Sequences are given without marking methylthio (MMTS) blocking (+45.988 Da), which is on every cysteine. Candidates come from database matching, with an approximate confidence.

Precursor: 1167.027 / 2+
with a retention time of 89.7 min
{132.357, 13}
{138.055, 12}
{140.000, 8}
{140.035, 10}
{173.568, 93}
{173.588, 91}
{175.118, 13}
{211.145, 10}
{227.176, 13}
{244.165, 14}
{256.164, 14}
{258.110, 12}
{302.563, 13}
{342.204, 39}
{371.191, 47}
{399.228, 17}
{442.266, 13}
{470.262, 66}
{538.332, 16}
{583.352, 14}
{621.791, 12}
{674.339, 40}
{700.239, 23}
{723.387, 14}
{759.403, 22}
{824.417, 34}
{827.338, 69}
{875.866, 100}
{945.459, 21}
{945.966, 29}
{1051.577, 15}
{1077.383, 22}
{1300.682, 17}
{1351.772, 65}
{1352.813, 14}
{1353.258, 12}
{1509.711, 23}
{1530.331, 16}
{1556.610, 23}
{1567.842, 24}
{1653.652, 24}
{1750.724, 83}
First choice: AIVDALPPPCESACSLPTDVDK
Match confidence: 0.90
Alternative assignments: none
Modifications: only the fixed ones
Chemical formula: C98H161N23O34S4
Protein match: Inorganic pyrophosphatase (Ppa1, Q9D819)
Species: Mus musculus
Measured neutral mass: 2332.039 Da
Residues whose order the peaks leave open: A1-D4, P9-L16, P17-K22
Peak assignments: 399.228 -> b4; 442.266 -> a5; 470.262 -> b5; 583.352 -> b6; 674.339 -> y6; 827.338 -> y15(2+); 875.866 -> y16(2+); 1556.610 -> y14; 1653.652 -> y15; 1750.724 -> y16

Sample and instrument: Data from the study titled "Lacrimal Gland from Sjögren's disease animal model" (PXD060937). Sample source (organism): Mus musculus. Sample conditions: material: lacrimal gland; strain: BALB/c; health: healthy control; time: 38 weeks of age; extract: urea lysate, S-Trap tryptic digest. Digestion enzyme: trypsin. Data were collected with HCD fragmentation on Orbitrap Fusion ETD.